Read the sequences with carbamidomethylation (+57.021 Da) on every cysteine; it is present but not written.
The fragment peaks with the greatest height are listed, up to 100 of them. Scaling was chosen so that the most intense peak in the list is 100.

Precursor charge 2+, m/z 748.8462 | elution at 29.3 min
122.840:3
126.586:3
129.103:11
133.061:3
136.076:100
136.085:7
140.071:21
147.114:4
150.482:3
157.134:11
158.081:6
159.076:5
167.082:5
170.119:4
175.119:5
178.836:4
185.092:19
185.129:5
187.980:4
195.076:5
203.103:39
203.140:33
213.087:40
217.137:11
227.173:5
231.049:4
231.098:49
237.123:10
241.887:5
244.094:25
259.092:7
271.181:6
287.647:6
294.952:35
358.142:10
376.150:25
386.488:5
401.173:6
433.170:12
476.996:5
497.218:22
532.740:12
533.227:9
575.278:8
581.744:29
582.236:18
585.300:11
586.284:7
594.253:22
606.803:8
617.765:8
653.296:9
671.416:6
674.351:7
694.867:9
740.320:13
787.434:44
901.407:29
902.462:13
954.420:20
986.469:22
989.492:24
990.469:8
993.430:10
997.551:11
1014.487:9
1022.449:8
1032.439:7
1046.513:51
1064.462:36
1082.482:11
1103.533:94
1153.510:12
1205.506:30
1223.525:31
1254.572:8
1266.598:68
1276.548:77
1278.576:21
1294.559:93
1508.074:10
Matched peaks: 203.140 [y2], 674.351 [y6], 787.434 [y7], 902.462 [y8], 989.492 [y9], 1046.513 [y10], 1103.533 [y11], 1266.598 [y12], 231.098 [b2], 1223.525 [b11], 1294.559 [b12], 185.129 [y2-H2O], 213.087 [b2-H2O], 376.150 [b3-H2O], 433.170 [b4-H2O], 1205.506 [b11-H2O], 1276.548 [b12-H2O], 203.103 [a2], 136.076 [immonium Y]
Possible identities:
- ETYGGSDLREDAIA	high, 99%
Precursor mass error: -0.8 ppm
Bond coverage: 9 of 13
Species: Homo sapiens
Stretches of unproven order: E1-T2, R9-D11, I13-A14

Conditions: Derived from Homo sapiens. Fragmentation was carried out by HCD.